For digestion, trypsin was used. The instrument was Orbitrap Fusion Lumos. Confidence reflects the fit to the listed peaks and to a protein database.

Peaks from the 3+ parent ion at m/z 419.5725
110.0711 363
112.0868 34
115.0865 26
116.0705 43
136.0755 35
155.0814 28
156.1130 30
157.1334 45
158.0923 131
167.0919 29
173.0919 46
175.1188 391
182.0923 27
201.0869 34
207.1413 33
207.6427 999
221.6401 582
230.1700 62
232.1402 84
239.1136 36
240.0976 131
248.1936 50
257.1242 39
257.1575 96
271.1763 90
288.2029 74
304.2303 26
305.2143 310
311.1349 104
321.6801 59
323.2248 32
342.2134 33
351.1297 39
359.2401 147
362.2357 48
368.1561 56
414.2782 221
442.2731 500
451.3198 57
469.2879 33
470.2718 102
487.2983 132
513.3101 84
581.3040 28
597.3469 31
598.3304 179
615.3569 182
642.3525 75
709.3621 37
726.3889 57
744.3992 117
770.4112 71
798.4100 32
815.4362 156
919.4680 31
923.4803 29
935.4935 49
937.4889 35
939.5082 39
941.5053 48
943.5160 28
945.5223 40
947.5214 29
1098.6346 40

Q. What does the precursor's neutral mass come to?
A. Result 1255.696 Da; calc: (m/z − 1.00728) × 3.

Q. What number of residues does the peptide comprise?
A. 8 amino acid residues.

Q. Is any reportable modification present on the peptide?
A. Yes, the peptide carries a TMTpro tag on the N-terminus.

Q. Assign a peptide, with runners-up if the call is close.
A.
1. [TMTpro]-HAEQQALR - firm

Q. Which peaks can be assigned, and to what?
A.
* 175.12 = y1
* 288.20 = y2
* 359.24 = y3
* 487.30 = y4
* 615.36 = y5
* 744.40 = y6
* 815.44 = y7
* 442.27 = b1
* 221.64 = b1^2
* 513.31 = b2
* 257.16 = b2^2
* 642.35 = b3
* 321.68 = b3^2
* 770.41 = b4
* 158.09 = y1-NH3
* 271.18 = y2-NH3
* 342.21 = y3-NH3
* 469.29 = y4-H2O
* 470.27 = y4-NH3
* 598.33 = y5-NH3
* 726.39 = y6-H2O
* 798.41 = y7-NH3
* 414.28 = a1
* 173.09 = internal AE-CO
* 201.09 = internal AE
* 257.12 = internal QQ
* 110.07 = Imm-H
* 112.09 = Imm-R-NH3
* 305.21 = cleaved tag